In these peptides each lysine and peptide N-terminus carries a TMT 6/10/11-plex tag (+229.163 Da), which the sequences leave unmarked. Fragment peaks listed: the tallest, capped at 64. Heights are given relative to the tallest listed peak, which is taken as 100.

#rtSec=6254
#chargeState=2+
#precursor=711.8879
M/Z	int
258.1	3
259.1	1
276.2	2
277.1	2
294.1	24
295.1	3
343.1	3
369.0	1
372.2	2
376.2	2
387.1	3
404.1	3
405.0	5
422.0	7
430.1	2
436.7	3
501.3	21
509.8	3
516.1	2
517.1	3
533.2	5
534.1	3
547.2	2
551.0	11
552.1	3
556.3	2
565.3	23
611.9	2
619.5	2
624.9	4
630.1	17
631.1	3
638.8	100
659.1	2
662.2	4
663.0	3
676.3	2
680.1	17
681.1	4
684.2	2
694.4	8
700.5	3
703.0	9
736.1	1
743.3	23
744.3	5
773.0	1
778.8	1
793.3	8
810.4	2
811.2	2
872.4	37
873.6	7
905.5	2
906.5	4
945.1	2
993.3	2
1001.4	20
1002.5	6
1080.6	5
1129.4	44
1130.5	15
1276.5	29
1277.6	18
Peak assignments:
294.1,y2 +FQ
422.0,y3 +Q
551.0,y4 +E
680.1,y5 +E
793.3,y6 +L
906.5,y7 +L
993.3,y8 +S
343.1,b1 +I
430.1,b2 +S
517.1,b3 +S
630.1,b4 +L
743.3,b5 +L
872.4,b6 +E
1001.4,b7 +E
1129.4,b8 +Q
1276.5,b9 +F
277.1,y2-NH3
404.1,y3-H2O
405.0,y3-NH3
533.2,y4-H2O
662.2,y5-H2O
703.0,p-H2O²⁺
552.1,y4+i
631.1,b4+i
681.1,y5+i
744.3,b5+i
873.6,b6+i
1002.5,b7+i
1130.5,b8+i
1277.6,b9+i
Top candidate: ISSLLEEQFQ [confident, 99%]
Modified residues: only the fixed ones | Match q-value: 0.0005 | Protein match: Small ribosomal subunit protein eS8 (RPS8, P62241) | Location: 158-167 | Protein's organism: Homo sapiens | Measured neutral mass: 1421.761 Da

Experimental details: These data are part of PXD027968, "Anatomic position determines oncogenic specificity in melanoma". Biological source: Homo sapiens. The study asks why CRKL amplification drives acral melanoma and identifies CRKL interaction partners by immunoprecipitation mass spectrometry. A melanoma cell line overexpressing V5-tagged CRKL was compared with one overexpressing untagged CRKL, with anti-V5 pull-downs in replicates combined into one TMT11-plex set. Protein cleavage by trypsin. The peptide ions were fragmented by CID; the mass spectrometer was Orbitrap Fusion Lumos. The fragment scans are low resolution (about ±0.5 m/z).